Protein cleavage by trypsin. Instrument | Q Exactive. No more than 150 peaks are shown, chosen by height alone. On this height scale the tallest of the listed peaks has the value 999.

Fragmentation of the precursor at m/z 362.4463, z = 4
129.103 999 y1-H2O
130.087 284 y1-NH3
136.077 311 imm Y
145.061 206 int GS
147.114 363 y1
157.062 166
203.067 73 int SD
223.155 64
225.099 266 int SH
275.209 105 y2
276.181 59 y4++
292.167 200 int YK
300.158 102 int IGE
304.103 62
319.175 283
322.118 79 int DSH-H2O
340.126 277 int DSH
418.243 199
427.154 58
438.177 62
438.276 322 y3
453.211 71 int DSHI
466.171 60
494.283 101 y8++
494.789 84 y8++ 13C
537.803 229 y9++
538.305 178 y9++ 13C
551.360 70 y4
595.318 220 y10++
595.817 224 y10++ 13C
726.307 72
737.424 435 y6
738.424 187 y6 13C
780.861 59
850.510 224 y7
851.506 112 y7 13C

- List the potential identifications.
    IGSDSHIGEIYKK, firm

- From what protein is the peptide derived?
  Ferredoxin--nitrite reductase, chloroplastic (NIR1, Q39161), residues 543 to 555 (shared; other genes: 5).

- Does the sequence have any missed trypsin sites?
  1 found, after K12.